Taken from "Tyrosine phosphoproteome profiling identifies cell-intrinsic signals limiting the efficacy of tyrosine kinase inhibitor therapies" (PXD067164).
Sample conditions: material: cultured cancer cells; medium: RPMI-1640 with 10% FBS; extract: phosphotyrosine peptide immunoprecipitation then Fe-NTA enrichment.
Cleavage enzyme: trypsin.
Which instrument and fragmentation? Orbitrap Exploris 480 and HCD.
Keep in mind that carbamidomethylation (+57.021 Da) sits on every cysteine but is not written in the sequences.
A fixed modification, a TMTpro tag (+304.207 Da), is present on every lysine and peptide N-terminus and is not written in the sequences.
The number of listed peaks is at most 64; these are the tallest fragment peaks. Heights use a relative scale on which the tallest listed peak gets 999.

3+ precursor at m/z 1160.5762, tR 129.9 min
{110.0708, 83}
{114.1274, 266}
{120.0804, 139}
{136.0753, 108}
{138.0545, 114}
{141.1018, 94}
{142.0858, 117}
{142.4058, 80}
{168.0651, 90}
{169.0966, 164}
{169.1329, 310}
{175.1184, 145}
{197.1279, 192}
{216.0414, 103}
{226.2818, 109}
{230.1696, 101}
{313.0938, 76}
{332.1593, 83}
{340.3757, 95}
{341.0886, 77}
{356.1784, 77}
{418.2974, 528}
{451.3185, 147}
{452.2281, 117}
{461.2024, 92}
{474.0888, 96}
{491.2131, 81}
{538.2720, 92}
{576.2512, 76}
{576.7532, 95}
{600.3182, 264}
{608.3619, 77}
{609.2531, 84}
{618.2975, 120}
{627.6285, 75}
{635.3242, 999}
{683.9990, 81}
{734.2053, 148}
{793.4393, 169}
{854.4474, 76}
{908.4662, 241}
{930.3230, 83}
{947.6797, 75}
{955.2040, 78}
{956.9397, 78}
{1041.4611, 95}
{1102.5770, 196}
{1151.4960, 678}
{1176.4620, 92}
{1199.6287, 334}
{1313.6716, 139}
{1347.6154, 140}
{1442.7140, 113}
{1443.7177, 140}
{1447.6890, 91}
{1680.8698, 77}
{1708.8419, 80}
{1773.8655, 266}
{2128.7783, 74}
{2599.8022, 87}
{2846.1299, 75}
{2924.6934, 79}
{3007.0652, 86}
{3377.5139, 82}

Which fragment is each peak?
175.1184 y1+ +R | 538.2720 y4+ +PHE | 635.3242 y5+ +P | 1102.5770 y9+ | 1199.6287 y10+ +P | 600.3182 y10++ | 1313.6716 y11+ +N | 1442.7140 y12+ +E | 1773.8655 y15+ +PAY | 418.2974 b1+ +I | 793.4393 b4+ +PYD | 908.4662 b5+ +D | 1151.4960 b6+ +Y(+79.97) | 1347.6154 b8+ +PV | 618.2975 y5-NH3+ | 141.1018 int PA-CO | 169.0966 int PA | 169.1329 int PV-CO | 197.1279 int PV | 313.0938 int Y(+79.97)P-CO | 332.1593 int PAY | 341.0886 int Y(+79.97)P | 452.2281 int PPAW | 461.2024 int PAYE | 474.0888 int DDY(+79.97) | 734.2053 int PYDDY(+79.97) | 110.0708 immonium H | 120.0804 immonium F | 136.0753 immonium Y | 216.0414 immonium Y(ph) | 1443.7177 y12+ M+1

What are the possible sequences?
{"IPYDDY(+79.97)PVVFLPAYENPPAWIPPHER": "secure, 99%"}

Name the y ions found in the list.
y1, y4, y5, y9, y10, y11, y12 and y15.

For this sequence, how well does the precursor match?
Error +3.0 ppm vs. calculated m/z 1160.5727.